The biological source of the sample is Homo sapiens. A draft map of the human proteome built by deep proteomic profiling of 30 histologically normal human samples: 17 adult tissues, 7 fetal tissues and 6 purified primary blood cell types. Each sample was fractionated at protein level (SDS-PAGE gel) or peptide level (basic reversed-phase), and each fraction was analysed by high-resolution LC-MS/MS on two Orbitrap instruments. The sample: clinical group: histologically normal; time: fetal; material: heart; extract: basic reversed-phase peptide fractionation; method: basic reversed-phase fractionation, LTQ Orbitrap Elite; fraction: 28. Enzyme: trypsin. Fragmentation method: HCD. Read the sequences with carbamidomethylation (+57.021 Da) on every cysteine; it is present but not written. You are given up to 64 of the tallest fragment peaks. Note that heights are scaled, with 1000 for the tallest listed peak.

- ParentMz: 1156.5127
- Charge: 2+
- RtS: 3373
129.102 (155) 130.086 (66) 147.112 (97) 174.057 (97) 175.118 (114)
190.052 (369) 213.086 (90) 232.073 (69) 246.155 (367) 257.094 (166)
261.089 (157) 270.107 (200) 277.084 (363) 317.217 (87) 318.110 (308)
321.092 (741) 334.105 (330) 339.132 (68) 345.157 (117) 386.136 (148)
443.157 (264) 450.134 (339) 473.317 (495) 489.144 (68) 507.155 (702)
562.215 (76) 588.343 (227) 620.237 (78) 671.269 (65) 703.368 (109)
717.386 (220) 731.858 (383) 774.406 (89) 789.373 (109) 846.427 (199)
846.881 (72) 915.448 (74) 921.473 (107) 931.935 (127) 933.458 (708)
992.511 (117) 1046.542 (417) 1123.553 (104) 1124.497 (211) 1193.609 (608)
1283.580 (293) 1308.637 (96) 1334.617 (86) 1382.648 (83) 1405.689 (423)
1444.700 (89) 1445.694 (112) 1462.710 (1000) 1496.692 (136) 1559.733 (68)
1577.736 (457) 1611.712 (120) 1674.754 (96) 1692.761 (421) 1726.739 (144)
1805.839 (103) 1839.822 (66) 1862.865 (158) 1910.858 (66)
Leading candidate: [Acetyl]-M[Oxidation]MEGLDDGPDFLSEEDRGLK
Confidence: fair
Lower-ranked matches: [Acetyl]-MM[Oxidation]EGLDDGPDFLSEEDRGLK - speculative
The doubt is over which residue is modified.
Protein: Sorting nexin-6 (SNX6, Q9UNH7)
Position in protein: 1-20
Species: Homo sapiens
Precursor neutral mass: 2311.011 Da
Fragment assignments (top candidate):
  1462.710 y13
  321.092 b2
  933.458 y8
  507.155 b4
  1193.609 y10
  473.317 y4
  1577.736 y14
  1405.689 y12
  1692.761 y15
  1046.542 y9
  731.858 y13++
  190.052 b1
  450.134 b3
  318.110 int(MEG)
  443.157 b4-CH4SO
  588.343 y5
  717.386 y6
  1124.497 precursor-CH4SO++
  270.107 int(DGP)
  846.427 y7
  257.094 b2-CH4SO
  1862.865 y17
  261.089 int(ME)
  129.102 y1-H2O
  386.136 b3-CH4SO
  931.935 y17++
  1445.694 y13-NH3
  789.373 y14++
  1805.839 y16
  147.112 y1
  1308.637 y11
  1674.754 y15-H2O
  213.086 int(PD)
  1444.700 y13-H2O
  317.217 y3
  620.237 b5
  915.448 y8-H2O
  846.881 y15++
  1559.733 y14-H2O
  489.144 b4-H2O
  130.086 y1-NH3
  671.269 b6-CH4SO
Probable co-eluting peptide: KICALDDNVCMAFAGLTADAR (2+), giving y1 175.118, y2 246.155, y7 703.368, y8 774.406, y9 921.473, y10 992.511, y11 1123.553, y12 1283.580, y13 1382.648, y14 1496.692, y15 1611.712, y16 1726.739, y17 1839.822, y18 1910.858